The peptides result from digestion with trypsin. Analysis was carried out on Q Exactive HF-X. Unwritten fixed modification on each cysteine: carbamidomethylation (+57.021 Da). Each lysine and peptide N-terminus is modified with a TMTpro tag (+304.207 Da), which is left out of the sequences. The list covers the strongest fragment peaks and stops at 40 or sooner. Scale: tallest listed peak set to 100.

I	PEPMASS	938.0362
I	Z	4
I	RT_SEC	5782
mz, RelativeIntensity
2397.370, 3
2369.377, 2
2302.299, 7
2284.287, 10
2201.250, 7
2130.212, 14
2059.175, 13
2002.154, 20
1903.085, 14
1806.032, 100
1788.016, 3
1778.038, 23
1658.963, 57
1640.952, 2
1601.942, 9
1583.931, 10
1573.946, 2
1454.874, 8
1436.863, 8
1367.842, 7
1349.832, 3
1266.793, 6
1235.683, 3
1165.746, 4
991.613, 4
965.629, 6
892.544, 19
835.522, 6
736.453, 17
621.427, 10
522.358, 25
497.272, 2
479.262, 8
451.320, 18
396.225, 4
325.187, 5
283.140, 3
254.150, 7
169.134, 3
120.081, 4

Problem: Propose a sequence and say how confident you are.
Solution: KLDSLTTSFGFPVGAATLVDEVGVDVAK
ID confidence: very strong, 99%

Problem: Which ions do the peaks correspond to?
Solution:
imm F 120.081
PVG internal 254.150
PVGA internal 325.187
PVGAA internal 396.225
y1+ 451.320
PVGAAT internal 497.272
y2+ 522.358
y3+ 621.427
y4+ 736.453
y5+ 835.522
y6+ 892.544
b3+ 965.629
y7+ 991.613
b5+ 1165.746
y9+ 1235.683
b6+ 1266.793
b7-H2O+ 1349.832
b7+ 1367.842
b8-H2O+ 1436.863
b8+ 1454.874
a9+ 1573.946
b9-H2O+ 1583.931
b9+ 1601.942
b10-H2O+ 1640.952
b10+ 1658.963
a11+ 1778.038
b11-H2O+ 1788.016
b11+ 1806.032
b12+ 1903.085
b13+ 2002.154
b14+ 2059.175
b15+ 2130.212
b16+ 2201.250
b17-H2O+ 2284.287
b17+ 2302.299
b18-H2O+ 2397.370

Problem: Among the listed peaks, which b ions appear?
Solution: b3, b5, b6, b7, b8, b9, b10, b11, b12, b13, b14, b15, b16 and b17.

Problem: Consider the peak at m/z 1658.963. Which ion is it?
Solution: The peak at m/z 1658.963 is assigned to b10+, which represents the first 10 residues (KLDSLTTSFG), charge 1+.